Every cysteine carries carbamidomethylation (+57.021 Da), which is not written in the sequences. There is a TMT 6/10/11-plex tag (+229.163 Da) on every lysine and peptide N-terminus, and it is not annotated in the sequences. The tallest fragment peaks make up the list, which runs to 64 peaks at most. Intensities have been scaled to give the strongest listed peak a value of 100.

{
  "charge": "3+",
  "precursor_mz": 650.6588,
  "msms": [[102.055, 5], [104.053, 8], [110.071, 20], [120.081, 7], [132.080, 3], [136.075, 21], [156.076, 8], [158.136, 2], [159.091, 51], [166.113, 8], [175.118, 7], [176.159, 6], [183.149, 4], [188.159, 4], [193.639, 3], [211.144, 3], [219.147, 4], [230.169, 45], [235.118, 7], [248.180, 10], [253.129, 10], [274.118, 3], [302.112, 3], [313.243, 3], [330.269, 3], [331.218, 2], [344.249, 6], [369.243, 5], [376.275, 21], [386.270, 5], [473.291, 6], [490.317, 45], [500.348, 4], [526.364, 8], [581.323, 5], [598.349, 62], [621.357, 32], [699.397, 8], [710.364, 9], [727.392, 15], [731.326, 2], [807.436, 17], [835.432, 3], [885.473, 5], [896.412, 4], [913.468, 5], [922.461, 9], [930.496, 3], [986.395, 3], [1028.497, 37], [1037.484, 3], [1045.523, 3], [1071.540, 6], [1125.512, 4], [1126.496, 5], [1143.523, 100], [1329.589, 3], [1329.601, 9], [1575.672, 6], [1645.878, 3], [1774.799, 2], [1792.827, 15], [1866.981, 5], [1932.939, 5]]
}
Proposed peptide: RPDEWDDWMNK (confidence 0.99)
PTMs: only the fixed ones
Intensity explained: 70%
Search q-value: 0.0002
Source protein: Malate dehydrogenase, cytoplasmic (NEMVEDRAFT_v1g90973, A7RRY2)
Order not shown by the fragments: P2-D3
Peak assignments: 102.055: imm E | 104.053: imm M | 159.091: imm W | 193.639: b1(2+) | 230.169: intact tag | 274.118: internal-WD-CO | 302.112: internal-WD | 376.275: y1 | 386.270: b1 | 473.291: y2-NH3 | 490.317: y2 | 581.323: b3-NH3 | 598.349: b3 | 621.357: y3 | 699.397: a4 | 710.364: b4-NH3 | 727.392: b4 | 807.436: y4 | 885.473: a5 | 913.468: b5 | 922.461: y5 | 1028.497: b6 | 1037.484: y6 | 1125.512: b7-H2O | 1126.496: b7-NH3 | 1143.523: b7 | 1329.601: b8

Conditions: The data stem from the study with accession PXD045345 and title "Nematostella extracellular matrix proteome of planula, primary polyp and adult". The specimen is from Nematostella vectensis. The study defines the extracellular matrix proteome (matrisome) of the sea anemone Nematostella vectensis and how it changes across life stages. Decellularized mesoglea from planula larvae (3 dpf), primary polyps (10 dpf) and adults was analysed in biological triplicates by TMT9plex quantitative proteomics with high pH fractionation. Peptides were produced with trypsin as the protease. Run on Q Exactive.